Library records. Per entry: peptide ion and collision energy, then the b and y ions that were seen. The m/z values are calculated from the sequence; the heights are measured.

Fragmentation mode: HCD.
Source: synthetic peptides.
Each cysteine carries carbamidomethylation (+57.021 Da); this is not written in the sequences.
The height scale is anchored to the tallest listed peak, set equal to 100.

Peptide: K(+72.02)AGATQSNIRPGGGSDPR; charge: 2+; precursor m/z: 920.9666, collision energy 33
<pre>
175.119 8 (y1)
272.172 100 (y2)
329.182 1 (b3)
400.219 1 (b4)
742.348 1 (y8)
830.400 1 (b8)
943.484 1 (b9)
1099.585 2 (b10)
1569.762 67 (b16)
1569.773 67 (y16)
</pre>

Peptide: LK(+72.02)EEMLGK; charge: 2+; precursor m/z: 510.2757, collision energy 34
<pre>
147.113 27 (y1)
204.134 61 (y2)
314.207 30 (b2)
317.218 30 (y3)
443.250 11 (b3)
448.259 24 (y4)
453.734 17 (y7++)
572.293 12 (b4)
577.301 22 (y5)
703.333 10 (b5)
706.344 100 (y6)
906.460 73 (y7)
</pre>

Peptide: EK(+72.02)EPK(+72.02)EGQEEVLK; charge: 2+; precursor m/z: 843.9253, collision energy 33
<pre>
147.113 15 (y1)
260.197 11 (y2)
330.166 41 (b2)
359.265 5 (y3)
459.209 20 (b3)
488.308 13 (y4)
614.825 64 (y10++)
617.350 5 (y5)
745.409 5 (y6)
802.430 34 (y7)
931.473 31 (y8)
1131.589 16 (y9)
1228.642 100 (y10)
1357.685 12 (y11)
</pre>

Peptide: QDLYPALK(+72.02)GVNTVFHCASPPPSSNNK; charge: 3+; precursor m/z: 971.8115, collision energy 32
<pre>
147.113 16 (y1)
244.093 52 (b2)
261.156 3 (y2)
275.135 2 (y5++)
357.177 100 (b3)
372.188 2 (y7++)
375.199 12 (y3)
420.714 1 (y8++)
462.231 3 (y4)
520.240 12 (b4)
549.263 4 (y5)
646.315 7 (y6)
688.330 9 (b6)
736.393 4 (b13++)
801.414 1 (b7)
840.421 58 (y8)
878.457 1 (b15++)
927.453 14 (y9)
993.991 2 (b17++)
998.490 8 (y10)
1001.530 2 (b8)
1086.033 17 (b19++)
1157.620 1 (b10)
1183.086 9 (b21++)
1226.602 70 (b22++)
1270.118 5 (b23++)
1295.580 2 (y12)
1372.711 3 (b12)
1756.807 2 (y16)
</pre>

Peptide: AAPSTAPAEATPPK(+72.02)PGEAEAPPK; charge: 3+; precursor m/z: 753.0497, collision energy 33
<pre>
147.113 49 (y1)
244.166 17 (y2)
341.218 28 (y3)
499.251 100 (b6)
541.298 11 (y5)
612.335 30 (y6)
741.378 78 (y7)
923.447 20 (b19++)
968.468 35 (b11)
</pre>

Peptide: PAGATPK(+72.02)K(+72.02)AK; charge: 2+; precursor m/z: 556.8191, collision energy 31
<pre>
147.113 45 (y1)
169.097 85 (b2)
218.150 30 (y2)
226.119 36 (b3)
297.156 31 (b4)
358.221 15 (y5++)
398.203 25 (b5)
418.266 25 (y3)
448.248 9 (b8++)
495.256 12 (b6)
618.382 4 (y4)
715.435 100 (y5)
816.483 35 (y6)
887.520 15 (y7)
944.541 96 (y8)
966.525 7 (b9)
1015.578 53 (y9)
</pre>

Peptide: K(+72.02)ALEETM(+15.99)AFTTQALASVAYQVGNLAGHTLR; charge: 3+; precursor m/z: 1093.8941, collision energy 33
<pre>
175.119 38 (y1)
272.160 80 (b2)
385.245 74 (b3)
654.368 44 (y6)
755.858 47 (b13++)
938.517 100 (y9)
962.450 27 (b8)
1037.585 64 (y10)
1109.518 22 (b9)
1165.644 70 (y11)
1328.707 63 (y12)
1399.744 81 (y13)
1585.844 57 (y15)
1656.882 39 (y16)
</pre>